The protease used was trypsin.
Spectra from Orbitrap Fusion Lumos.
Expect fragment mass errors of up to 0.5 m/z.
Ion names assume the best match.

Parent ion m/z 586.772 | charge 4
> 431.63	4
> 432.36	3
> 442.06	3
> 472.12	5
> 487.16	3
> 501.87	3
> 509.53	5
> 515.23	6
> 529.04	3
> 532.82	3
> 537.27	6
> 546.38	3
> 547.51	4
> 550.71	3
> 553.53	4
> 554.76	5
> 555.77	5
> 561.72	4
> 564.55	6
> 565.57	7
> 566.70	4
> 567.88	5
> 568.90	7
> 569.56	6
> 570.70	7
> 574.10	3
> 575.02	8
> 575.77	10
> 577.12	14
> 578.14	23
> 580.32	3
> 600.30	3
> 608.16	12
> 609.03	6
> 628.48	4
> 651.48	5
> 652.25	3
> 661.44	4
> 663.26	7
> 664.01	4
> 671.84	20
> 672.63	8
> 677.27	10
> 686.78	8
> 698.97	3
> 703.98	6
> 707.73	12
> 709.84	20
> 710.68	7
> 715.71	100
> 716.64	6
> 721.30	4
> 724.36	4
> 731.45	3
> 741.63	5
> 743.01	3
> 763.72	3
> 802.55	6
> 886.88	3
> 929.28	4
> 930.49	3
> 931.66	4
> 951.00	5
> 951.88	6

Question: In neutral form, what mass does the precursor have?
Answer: Evaluating 4 × (m/z − 1.00728) gives 2343.059 Da.

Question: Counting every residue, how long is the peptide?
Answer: Peptide length = 21 residues.

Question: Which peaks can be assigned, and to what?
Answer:
ion	m/z
y4	546.38
y10^2+	608.16
y11^2+	671.84
y18^3+	677.27
y12^2+	707.73
y19^3+	715.71

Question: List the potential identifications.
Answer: SIDKEGGDEAQSNHSKDEEIR
Match probability: 0.99